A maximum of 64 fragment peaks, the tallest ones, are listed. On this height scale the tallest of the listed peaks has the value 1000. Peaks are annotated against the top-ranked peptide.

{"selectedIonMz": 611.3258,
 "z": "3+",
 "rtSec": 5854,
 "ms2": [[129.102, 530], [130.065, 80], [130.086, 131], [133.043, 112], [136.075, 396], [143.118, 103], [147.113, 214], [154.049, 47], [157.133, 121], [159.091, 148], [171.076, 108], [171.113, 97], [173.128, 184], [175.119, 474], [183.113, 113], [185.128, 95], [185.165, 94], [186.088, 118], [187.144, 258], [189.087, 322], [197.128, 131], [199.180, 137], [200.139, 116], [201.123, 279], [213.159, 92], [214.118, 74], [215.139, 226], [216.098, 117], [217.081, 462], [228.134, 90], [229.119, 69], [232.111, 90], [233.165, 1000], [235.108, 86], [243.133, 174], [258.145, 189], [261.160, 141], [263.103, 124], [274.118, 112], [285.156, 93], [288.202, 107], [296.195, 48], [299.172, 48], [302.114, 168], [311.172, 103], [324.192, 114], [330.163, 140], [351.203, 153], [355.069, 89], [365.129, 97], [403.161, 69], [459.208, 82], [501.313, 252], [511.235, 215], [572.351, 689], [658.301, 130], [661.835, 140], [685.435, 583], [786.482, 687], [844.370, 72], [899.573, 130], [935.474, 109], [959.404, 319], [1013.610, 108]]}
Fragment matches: 133.043 [Imm-C(cam)]; 175.119 [y1]; 189.087 [a2]; 217.081 [b2]; 285.156 [ANV internal]; 288.202 [y2]; 299.172 [LAN internal]; 330.163 [b3]; 459.208 [b4]; 501.313 [y4]; 572.351 [y5]; 685.435 [y6]; 786.482 [y7]; 899.573 [y8]; 1013.610 [y9]
Proposed peptides:
- SELEC(+57.02)VTNITLANVIR, 0.99
Mods: carbamidomethylation on C5
Chemical formula: C77H134N22O27S
Theoretical neutral mass: 1830.9509 Da
Error: +2.5 ppm
Bonds covered: 11 of 15
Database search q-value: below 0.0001
From protein: Actin-binding protein WASF2 (WASF2, Q9Y6W5)
Protein's organism: Homo sapiens
Order not shown by the fragments: S1-E2, C5-T7, N13-V14

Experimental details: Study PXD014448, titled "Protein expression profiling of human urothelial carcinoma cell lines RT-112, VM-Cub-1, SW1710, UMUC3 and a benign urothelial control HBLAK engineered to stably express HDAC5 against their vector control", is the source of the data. Species of origin: Homo sapiens. Recorded for this sample: strain: RT-112; material: cultured cells; genotype: empty vector control; health: urothelial carcinoma; medium: DMEM GlutaMAX with 10% fetal calf serum. The proteins underwent trypsin digestion. Data were collected with HCD fragmentation on Q Exactive.